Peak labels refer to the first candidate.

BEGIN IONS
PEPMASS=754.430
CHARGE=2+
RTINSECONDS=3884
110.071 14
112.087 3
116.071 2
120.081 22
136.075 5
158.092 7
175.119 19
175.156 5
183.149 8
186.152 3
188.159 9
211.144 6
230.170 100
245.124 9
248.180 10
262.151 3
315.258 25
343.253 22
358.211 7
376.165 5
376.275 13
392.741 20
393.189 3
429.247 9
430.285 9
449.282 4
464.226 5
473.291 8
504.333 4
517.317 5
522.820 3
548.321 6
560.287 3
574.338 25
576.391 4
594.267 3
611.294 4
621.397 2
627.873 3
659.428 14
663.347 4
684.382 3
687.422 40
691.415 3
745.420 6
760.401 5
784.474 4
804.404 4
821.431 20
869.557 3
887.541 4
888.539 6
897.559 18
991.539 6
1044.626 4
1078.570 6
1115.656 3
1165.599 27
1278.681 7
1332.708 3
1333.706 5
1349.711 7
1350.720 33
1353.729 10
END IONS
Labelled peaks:
y1 +R	175.119
y2 +S	262.151
y3 +M	393.189
y4 +A	464.226
y5 +F	611.294
y7 +PI	821.431
y9 +GL	991.539
y10 +S	1078.570
y11 +S	1165.599
b1 +[+229.1629]-I	343.253
b2 +S	430.285
b3 +S	517.317
b4 +G	574.338
b5 +L	687.422
b6 +P	784.474
b7 +I	897.559
b8 +F	1044.626
b9 +A	1115.656
y1-NH3	158.092
y2-NH3	245.124
y3-NH3	376.165
y5-NH3	594.267
y7-NH3	804.404
a1	315.258
a5	659.428
a7	869.557
parent-H2O(2+)	745.420
internal LP-CO	183.149
internal LP	211.144
internal PIF	358.211
internal PIFA	429.247
internal PIFAM	560.287
immonium R-NH3	112.087
immonium F	120.081
intact tag	230.170
ID: [+229.1629]-ISSGLPIFAMSR [0.99]
Modified residues: a TMT 6/10/11-plex tag on the N-terminus | Elemental formula: C65[13C]4H115N16[15N]O18S | Neutral mass: 1506.845 Da | Stretches of unproven order: none

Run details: Digestion of the proteins employed trypsin.